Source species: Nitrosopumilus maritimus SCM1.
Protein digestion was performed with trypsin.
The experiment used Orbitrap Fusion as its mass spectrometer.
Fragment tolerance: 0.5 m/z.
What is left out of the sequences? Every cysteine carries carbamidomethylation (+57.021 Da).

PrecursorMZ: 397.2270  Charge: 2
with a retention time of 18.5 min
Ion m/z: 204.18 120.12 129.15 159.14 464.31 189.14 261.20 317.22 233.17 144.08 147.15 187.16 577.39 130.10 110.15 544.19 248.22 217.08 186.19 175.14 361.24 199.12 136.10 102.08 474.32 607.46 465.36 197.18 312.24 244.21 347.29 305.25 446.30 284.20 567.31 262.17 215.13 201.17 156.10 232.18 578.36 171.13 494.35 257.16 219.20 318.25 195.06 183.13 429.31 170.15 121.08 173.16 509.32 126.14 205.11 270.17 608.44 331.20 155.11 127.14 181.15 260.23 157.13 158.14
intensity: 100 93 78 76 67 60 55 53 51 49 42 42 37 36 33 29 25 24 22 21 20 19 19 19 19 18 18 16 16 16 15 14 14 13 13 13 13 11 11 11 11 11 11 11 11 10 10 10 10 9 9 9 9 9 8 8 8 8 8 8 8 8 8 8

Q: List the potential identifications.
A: DTIFIGK
Match probability: 0.99

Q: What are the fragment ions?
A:
m/z 204.18: y2
m/z 120.12: imm. F
m/z 129.15: y1-H2O
m/z 464.31: y4
m/z 189.14: a2
m/z 317.22: y3
m/z 147.15: y1
m/z 577.39: y5
m/z 217.08: b2
m/z 186.19: y2-H2O
m/z 199.12: b2-H2O
m/z 465.36: y4 isotope
m/z 312.24: b3-H2O
m/z 578.36: y5 isotope